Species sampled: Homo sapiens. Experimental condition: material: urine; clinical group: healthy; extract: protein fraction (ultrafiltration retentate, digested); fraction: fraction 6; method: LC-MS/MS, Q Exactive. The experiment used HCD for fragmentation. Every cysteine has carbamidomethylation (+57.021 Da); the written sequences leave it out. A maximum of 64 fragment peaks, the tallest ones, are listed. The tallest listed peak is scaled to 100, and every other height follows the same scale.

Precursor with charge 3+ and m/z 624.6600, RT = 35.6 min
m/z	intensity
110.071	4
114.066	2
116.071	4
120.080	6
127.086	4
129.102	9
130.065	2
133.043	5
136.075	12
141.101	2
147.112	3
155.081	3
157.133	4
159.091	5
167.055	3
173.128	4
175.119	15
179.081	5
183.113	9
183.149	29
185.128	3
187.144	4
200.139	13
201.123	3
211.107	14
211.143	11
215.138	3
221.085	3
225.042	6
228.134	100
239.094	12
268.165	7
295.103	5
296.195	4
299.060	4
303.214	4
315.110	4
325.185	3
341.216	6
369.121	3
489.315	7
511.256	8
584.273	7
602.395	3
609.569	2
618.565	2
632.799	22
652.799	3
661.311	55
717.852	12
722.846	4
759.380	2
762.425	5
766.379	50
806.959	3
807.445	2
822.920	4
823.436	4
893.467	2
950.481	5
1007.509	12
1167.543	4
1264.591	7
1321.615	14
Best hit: INIPIGPCGGMCLSVKR 99%
Protein match: Frizzled-4 (FZD4, Q9ULV1)
Species: Homo sapiens
Observed mass: 1870.958 Da
Residues whose order the peaks leave open: I1-N2, S14-V15
Fragment ions: 228.134 is b2, 661.311 is y12^2, 766.379 is y14^2, 183.149 is internal IP-28, 632.799 is y11^2, 175.119 is y1, 1321.615 is y12, 211.107 is b2-17, 200.139 is a2, 717.852 is y13^2, 1007.509 is y9, 211.143 is internal IP, 183.113 is internal LS-18, 511.256 is y14^3, 1264.591 is y11, 268.165 is internal PIG, 584.273 is y10^2, 489.315 is y4, 341.216 is b3, 133.043 is imm(C(cam)), 950.481 is y8, 762.425 is y6, 303.214 is y2, 1167.543 is y10, 127.086 is internal GP-28, 315.110 is internal GPC, 173.128 is internal LS-28, 822.920 is y15^2, 602.395 is y5, 155.081 is internal GP, 201.123 is internal LS, 325.185 is internal NIP, 652.799 is y12-17^2, 893.467 is y7